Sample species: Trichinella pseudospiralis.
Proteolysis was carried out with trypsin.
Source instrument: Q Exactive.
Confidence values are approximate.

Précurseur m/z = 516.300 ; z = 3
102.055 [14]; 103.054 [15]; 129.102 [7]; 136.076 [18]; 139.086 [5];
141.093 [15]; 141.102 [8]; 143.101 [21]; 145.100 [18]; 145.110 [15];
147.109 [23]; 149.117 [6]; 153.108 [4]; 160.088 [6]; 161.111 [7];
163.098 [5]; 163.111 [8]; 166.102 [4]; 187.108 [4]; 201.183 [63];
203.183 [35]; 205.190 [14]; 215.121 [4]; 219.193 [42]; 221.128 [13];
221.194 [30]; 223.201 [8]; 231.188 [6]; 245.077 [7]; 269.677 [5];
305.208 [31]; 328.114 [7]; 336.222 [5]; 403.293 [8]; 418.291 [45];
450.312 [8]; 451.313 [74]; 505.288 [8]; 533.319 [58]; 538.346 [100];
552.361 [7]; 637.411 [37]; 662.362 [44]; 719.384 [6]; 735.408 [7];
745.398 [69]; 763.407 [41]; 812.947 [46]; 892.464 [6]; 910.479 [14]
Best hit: [iTRAQ8plex]-IDETFVSK[iTRAQ8plex]
Conf.: confident
Molecular formula: C56[13C]14H115N15[15N]2O21; Calculated mass: 1545.8864 Da; Intensity explained: 52%; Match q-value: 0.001; Protein: Protein-L-isoaspartate(D-aspartate) O-methyltransferase (Pcmt1, A0A0V1FCW9); Residues: 294-301; Protein's organism: Trichinella pseudospiralis
Fragment ions:
m/z 102.055: E immonium
m/z 269.677: y2^2
m/z 305.208: whole tag
m/z 418.291: b1
m/z 451.313: y1
m/z 533.319: b2
m/z 538.346: y2
m/z 637.411: y3
m/z 662.362: b3
m/z 735.408: a4
m/z 745.398: b4-H2O
m/z 763.407: b4
m/z 892.464: b5-H2O
m/z 910.479: b5